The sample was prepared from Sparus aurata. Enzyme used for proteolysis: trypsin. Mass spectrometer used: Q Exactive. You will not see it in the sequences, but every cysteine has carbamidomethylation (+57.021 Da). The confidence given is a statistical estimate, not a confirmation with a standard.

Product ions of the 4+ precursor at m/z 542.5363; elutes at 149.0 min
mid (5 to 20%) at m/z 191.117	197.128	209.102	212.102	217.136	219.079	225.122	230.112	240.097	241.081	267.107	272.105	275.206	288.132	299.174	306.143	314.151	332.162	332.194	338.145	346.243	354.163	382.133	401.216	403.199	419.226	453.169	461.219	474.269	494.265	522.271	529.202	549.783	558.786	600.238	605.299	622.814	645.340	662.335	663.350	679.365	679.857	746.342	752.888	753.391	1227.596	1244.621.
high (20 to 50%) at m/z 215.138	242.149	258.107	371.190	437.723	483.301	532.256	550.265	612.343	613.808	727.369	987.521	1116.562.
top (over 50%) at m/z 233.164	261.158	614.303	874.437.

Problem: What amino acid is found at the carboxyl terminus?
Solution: K, that is, lysine.

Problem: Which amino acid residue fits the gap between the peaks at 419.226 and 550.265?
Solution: The gap equals 131.039 and corresponds to methionine (M), which has a residue mass of 131.040.

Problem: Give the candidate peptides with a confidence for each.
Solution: LFASMIFLQEIFDEHAKK
Certainty: 0.99

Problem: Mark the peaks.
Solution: [(275.206, "y2"), (346.243, "y3"), (483.301, "y4"), (612.343, "y5"), (727.369, "y6"), (874.437, "y7"), (437.723, "y7++"), (987.521, "y8"), (494.265, "y8++"), (1116.562, "y9"), (558.786, "y9++"), (1244.621, "y10"), (622.814, "y10++"), (752.888, "y12++"), (261.158, "b2"), (332.194, "b3"), (419.226, "b4"), (550.265, "b5"), (663.350, "b6"), (549.783, "y9-H2O++"), (1227.596, "y10-NH3"), (613.808, "y10-H2O++"), (614.303, "y10-NH3++"), (401.216, "b4-H2O"), (532.256, "b5-H2O"), (645.340, "b6-H2O"), (233.164, "a2"), (522.271, "a5"), (209.102, "int HA"), (219.079, "int SM"), (230.112, "int QE-CO"), (240.097, "int QE-H2O"), (242.149, "int LQ"), (258.107, "int QE"), (267.107, "int EH"), (288.132, "int FAS-H2O"), (306.143, "int FAS"), (314.151, "int SMI-H2O"), (332.162, "int SMI"), (338.145, "int EHA"), (371.190, "int LQE"), (382.133, "int DEH"), (403.199, "int ASMI"), (453.169, "int DEHA"), (529.202, "int FDEH"), (753.391, "y12++ iso1")]

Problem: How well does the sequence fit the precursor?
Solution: The theoretical m/z is 542.5369, which gives an error of -1.0 ppm.

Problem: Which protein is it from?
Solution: EF-hand domain-containing protein (A0A671W847), residues 4 to 21.

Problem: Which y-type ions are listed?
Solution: y2, y3, y4, y5, y6, y7, y8, y9, y10 and y12.

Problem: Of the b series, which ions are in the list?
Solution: b2, b3, b4, b5 and b6.